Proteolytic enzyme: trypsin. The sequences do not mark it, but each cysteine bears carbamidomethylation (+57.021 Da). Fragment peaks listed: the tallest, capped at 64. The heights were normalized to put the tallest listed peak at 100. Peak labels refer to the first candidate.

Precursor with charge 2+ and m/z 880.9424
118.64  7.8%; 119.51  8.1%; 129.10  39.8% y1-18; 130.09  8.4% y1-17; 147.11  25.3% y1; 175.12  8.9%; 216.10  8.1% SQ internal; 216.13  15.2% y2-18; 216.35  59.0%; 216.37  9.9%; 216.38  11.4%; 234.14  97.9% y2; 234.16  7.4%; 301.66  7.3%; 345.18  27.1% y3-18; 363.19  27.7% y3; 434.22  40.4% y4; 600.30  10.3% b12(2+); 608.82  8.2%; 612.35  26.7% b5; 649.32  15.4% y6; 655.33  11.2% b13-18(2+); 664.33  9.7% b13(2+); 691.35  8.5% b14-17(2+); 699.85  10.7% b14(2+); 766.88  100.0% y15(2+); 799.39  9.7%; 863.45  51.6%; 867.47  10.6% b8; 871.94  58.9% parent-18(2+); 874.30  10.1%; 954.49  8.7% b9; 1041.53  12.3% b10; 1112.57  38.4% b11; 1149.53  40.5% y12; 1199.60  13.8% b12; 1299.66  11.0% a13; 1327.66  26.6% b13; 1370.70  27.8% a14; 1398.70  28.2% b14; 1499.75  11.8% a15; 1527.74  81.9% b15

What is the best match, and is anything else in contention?
1) LDINRPSASSASQAESK: 99%

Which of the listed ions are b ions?
b5, b8, b9, b10, b11, b12, b13, b14 and b15.

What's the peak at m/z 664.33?
m/z 664.33, ion b13(2+), the first 13 residues (LDINRPSASSASQ), charge 2+.

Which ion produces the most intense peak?
That's y15(2+) at m/z 766.88, in other words the last 15 residues (INRPSASSASQAESK), charge 2+.

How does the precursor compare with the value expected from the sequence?
Calc. m/z 880.9423, error +0.1 ppm.